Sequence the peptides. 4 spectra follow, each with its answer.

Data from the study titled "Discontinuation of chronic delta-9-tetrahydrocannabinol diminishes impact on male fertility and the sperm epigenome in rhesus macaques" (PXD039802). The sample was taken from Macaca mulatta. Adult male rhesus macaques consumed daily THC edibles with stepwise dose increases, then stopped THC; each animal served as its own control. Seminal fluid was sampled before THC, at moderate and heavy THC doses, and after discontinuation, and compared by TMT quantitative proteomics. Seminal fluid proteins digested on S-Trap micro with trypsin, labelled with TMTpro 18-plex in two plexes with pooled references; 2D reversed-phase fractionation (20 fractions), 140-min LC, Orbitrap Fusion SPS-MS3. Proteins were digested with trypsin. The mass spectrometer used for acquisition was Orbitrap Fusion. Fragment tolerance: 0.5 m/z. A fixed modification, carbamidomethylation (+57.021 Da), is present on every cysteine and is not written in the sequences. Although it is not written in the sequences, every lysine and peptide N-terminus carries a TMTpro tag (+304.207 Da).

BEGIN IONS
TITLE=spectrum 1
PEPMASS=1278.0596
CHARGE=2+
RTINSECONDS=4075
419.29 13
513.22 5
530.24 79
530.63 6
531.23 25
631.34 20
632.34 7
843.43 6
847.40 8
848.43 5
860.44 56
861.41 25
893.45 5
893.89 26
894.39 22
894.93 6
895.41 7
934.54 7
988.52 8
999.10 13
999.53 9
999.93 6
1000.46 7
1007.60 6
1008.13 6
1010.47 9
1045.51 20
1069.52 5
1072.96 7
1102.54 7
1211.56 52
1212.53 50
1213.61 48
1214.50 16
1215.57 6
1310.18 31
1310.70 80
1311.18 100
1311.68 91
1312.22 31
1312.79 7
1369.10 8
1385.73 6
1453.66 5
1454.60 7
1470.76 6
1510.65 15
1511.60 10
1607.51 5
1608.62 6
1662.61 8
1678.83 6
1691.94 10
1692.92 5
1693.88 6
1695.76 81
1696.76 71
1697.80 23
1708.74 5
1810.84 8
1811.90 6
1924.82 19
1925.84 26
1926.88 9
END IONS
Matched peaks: 530.24: y4+ | 847.40: y7+ +TTD | 1010.47: y8+ +Y | 1453.66: y11+ +PWC | 1510.65: y12+ +G | 1695.76: y14+ +GQ | 1810.84: y15+ +D | 1924.82: y16+ +N | 419.29: b1+ +N | 631.34: b3+ +PD | 860.44: b5+ +ND | 1045.51: b7+ +GQ | 1102.54: b8+ +G | 1385.73: b10+ +PW | 1708.74: b12+ +CY | 513.22: y4-NH3+ | 1678.83: y14-NH3+ | 843.43: b5-NH3+ | 632.34: b3+ M+1 | 861.41: b5+ M+1 | 1511.60: y12+ M+1 | 1696.76: y14+ M+1 | 1811.90: y15+ M+1 | 1925.84: y16+ M+1
Peptide: NPDNDGQGPWCYTTDPEER - confident, 99%
PTMs: only the fixed ones; Mass error: +2.2 ppm; Share of listed intensity explained: 40%; Observed mass: 2554.105 Da

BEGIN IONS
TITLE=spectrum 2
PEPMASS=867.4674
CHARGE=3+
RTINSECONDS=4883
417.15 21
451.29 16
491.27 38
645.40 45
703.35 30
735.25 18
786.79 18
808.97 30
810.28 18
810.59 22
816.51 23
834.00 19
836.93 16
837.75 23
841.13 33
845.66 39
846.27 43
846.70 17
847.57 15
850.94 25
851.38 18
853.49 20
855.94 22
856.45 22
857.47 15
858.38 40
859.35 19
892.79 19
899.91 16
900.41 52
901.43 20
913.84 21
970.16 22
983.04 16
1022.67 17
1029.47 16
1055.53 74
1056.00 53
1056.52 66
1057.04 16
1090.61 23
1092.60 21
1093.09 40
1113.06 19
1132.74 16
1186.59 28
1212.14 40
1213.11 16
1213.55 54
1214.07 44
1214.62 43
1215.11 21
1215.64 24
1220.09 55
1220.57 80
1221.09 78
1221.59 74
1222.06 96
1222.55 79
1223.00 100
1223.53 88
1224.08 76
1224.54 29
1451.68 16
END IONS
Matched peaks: 417.15: y3+ +LER | 900.41: y8+ | 1029.47: y9+ +E | 735.25: y13++ | 892.79: y16++ +STQ | 1055.53: y19++ +LVL | 1113.06: y20++ +D | 491.27: b2+ +AD | 703.35: b4+ +LV | 816.51: b5+ +L | 1132.74: b8+ +STQ | 786.79: b12++ | 850.94: b13++ +E | 1092.60: b18++ | 1213.55: b20++ +LE | 901.43: y8+ M+1
Peptide: ADLVLSTQPGREEGSPLELER - fairly confident, 90%
PTMs: only the fixed ones; Mass error: +1.0 ppm; Share of listed intensity explained: 21%; Observed mass: 2599.380 Da

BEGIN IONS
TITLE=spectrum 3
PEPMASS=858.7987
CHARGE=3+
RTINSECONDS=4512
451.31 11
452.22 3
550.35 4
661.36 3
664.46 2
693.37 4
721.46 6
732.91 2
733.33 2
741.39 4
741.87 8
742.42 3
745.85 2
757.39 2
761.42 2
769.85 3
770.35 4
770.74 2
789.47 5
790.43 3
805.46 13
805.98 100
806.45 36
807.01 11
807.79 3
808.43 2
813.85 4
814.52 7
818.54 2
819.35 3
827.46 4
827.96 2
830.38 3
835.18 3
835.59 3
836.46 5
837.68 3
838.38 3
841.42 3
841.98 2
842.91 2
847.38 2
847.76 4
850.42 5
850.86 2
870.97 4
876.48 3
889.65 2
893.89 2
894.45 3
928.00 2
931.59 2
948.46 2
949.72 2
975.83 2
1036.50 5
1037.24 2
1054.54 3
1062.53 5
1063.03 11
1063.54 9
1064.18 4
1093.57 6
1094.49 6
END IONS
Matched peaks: 451.31: y1+ +K | 550.35: y2+ +V | 664.46: y3+ +N | 721.46: y4+ +G | 741.39: y11++ | 661.36: b3+ +EQV | 789.47: b4+ +Q | 876.48: b5+ +S | 1036.50: b6+ +C | 1093.57: b7+ +G | 1063.03: b17++ | 931.59: y6-NH3+ | 452.22: y1+ M+1
Peptide: EQVQSCGPPPELLNGNVK - confident, 99%
PTMs: only the fixed ones; Mass error: -1.0 ppm; Share of listed intensity explained: 17%; Observed mass: 2573.374 Da

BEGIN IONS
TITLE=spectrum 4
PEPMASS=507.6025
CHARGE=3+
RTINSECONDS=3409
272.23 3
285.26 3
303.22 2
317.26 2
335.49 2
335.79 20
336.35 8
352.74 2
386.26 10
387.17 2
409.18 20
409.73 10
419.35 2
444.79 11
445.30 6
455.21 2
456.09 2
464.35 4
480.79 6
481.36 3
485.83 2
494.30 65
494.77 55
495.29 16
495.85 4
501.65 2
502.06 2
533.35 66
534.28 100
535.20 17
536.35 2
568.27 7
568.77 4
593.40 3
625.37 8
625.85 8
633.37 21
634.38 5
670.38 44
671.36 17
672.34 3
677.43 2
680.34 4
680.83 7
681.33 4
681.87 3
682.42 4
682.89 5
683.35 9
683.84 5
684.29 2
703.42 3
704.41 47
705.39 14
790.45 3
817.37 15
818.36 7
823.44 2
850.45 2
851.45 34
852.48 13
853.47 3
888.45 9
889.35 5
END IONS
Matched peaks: 272.23: y2+ +PR | 386.26: y3+ +N | 533.35: y4+ +F | 670.38: y5+ +H | 335.79: y5++ | 817.37: y6+ +F | 409.18: y6++ | 888.45: y7+ +A | 444.79: y7++ | 494.30: y8++ +V | 419.35: b1+ +N | 534.28: b2+ +D | 633.37: b3+ +V | 704.41: b4+ +A | 851.45: b5+ +F | 568.27: b7++ +HF | 625.37: b8++ +N | 387.17: y3+ M+1 | 535.20: b2+ M+1 | 634.38: b3+ M+1 | 671.36: y5+ M+1 | 705.39: b4+ M+1 | 818.36: y6+ M+1 | 852.48: b5+ M+1 | 889.35: y7+ M+1
Peptide: NDVAFHFNPR - confident, 99%
PTMs: only the fixed ones; Mass error: +0.0 ppm; Share of listed intensity explained: 73%; Observed mass: 1519.786 Da